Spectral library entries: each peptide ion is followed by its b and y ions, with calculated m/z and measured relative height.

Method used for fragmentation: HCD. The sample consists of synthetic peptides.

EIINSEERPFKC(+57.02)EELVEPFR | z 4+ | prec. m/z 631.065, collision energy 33
175.12/22.9 = y1
210.12/7.6 = y3²⁺
243.13/27.5 = b2
322.19/5.3 = y2
419.24/92.0 = y3
548.28/70.5 = y4
557.29/1.8 = b5
569.63/4.7 = y13³⁺
589.78/4.9 = y9²⁺
612.64/7.4 = y14³⁺
647.35/71.1 = y5
653.83/4.8 = y10²⁺
655.66/8.0 = y15³⁺
684.67/39.9 = y16³⁺
722.68/100.0 = y17³⁺
760.38/49.2 = y18³⁺
775.89/6.0 = y12²⁺
816.89/4.1 = b13²⁺
853.94/6.6 = y13²⁺
889.48/24.4 = y7
918.46/9.5 = y14²⁺
971.48/3.2 = b8
982.98/8.8 = y15²⁺
1018.52/16.5 = y8
1026.50/28.7 = y16²⁺
1083.52/17.0 = y17²⁺
1178.55/10.4 = y9

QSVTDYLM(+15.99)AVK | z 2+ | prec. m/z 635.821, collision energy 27
147.11/39.9 = y1
216.10/38.4 = b2
246.18/14.7 = y2
315.17/22.2 = b3
317.22/24.3 = y3
370.70/1.9 = y6²⁺
416.21/3.5 = b4
428.22/0.5 = y7²⁺
464.25/31.3 = y4
478.74/22.5 = y8²⁺
528.28/5.2 = y9²⁺
531.24/2.3 = b5
577.34/45.2 = y5
694.30/1.3 = b6
740.40/70.9 = y6
807.39/0.9 = b7
855.43/73.1 = y7
954.42/0.7 = b8
956.48/100.0 = y8
1025.46/1.1 = b9
1055.54/38.5 = y9
1142.58/14.9 = y10

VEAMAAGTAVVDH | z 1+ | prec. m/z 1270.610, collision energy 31
156.08/64.9 = y1
229.12/17.9 = b2
271.10/100.0 = y2
300.16/59.6 = b3
370.17/83.7 = y3
469.24/79.6 = y4
502.23/32.7 = b5
540.28/60.9 = y5
573.27/37.8 = b6
641.33/27.7 = y6
698.35/70.8 = y7
731.34/46.6 = b8
769.38/47.3 = y8
802.38/52.2 = b9
840.42/35.7 = y9
901.44/27.5 = b10
971.46/21.0 = y10

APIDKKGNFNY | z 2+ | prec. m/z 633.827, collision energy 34
169.10/100.0 = b2
182.08/22.1 = y1
282.18/9.8 = b3
296.12/24.0 = y2
371.68/2.8 = y6²⁺
397.21/21.3 = b4
412.73/2.4 = b8²⁺
435.73/1.7 = y7²⁺
443.19/3.5 = y3
486.27/9.3 = b9²⁺
493.24/2.0 = y8²⁺
525.30/7.8 = b5
543.29/20.5 = b10²⁺
549.78/6.9 = y9²⁺
598.31/66.5 = y10²⁺
653.40/4.3 = b6
710.42/4.1 = b7
742.35/27.2 = y6
824.46/7.5 = b8
870.45/26.5 = y7
971.53/11.2 = b9
985.47/55.8 = y8
1085.57/1.8 = b10
1098.56/34.0 = y9
1195.61/4.7 = y10

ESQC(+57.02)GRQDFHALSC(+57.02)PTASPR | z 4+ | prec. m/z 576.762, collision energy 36
136.59/2.3 = y2²⁺
175.12/21.0 = y1
217.08/3.2 = b2
272.17/21.7 = y2
314.67/21.7 = y6²⁺
359.20/38.8 = y3
430.24/100.0 = y4
531.29/56.0 = y5
623.26/32.4 = b10²⁺
628.34/60.5 = y6
658.78/28.0 = b11²⁺
715.32/10.6 = b12²⁺
758.83/11.7 = b13²⁺
788.37/3.2 = y7
838.85/2.7 = b14²⁺
875.40/8.9 = y8
961.38/21.7 = b8
988.49/3.8 = y9
1059.53/3.3 = y10
1108.45/12.9 = b9
1245.51/3.2 = b10

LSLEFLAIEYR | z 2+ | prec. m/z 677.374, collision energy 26
175.12/5.1 = y1
201.12/23.2 = b2
314.21/5.6 = b3
338.18/19.1 = y2
443.25/22.6 = b4
456.25/4.2 = y7²⁺
467.22/30.0 = y3
577.32/8.3 = y9²⁺
580.31/43.1 = y4
590.32/16.2 = b5
620.83/1.0 = y10²⁺
651.35/92.5 = y5
703.40/8.9 = b6
764.43/74.7 = y6
774.44/9.6 = b7
887.52/3.0 = b8
911.50/100.0 = y7
1016.57/1.8 = b9
1040.54/61.2 = y8
1153.63/30.7 = y9
1240.66/19.8 = y10

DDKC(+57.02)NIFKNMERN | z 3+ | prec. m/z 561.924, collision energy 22
133.06/19.2 = y1
332.15/7.1 = y5²⁺
396.20/19.5 = y6²⁺
418.20/16.5 = y3
469.73/8.7 = y7²⁺
511.24/8.7 = b8²⁺
526.27/9.5 = y8²⁺
549.24/18.1 = y4
663.29/100.0 = y5
663.31/100.0 = y10²⁺
727.36/24.7 = y11²⁺
746.31/21.0 = b6
791.38/15.7 = y6
893.38/23.1 = b7
1021.48/10.0 = b8

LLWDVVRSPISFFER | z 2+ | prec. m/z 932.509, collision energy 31
175.12/40.6 = y1
227.18/8.2 = b2
304.16/2.4 = y2
413.25/3.3 = b3
451.23/3.8 = y3
528.28/10.1 = b4
619.34/3.5 = y10²⁺
627.35/2.3 = b5
668.87/100.0 = y11²⁺
685.33/3.4 = y5
726.39/9.1 = y12²⁺
819.43/8.5 = y13²⁺
882.52/11.4 = b7
895.47/19.3 = y7
969.55/7.8 = b8
982.50/28.6 = y8
1179.69/3.7 = b10
1266.72/7.1 = b11
1413.79/3.1 = b12
1689.90/8.1 = b14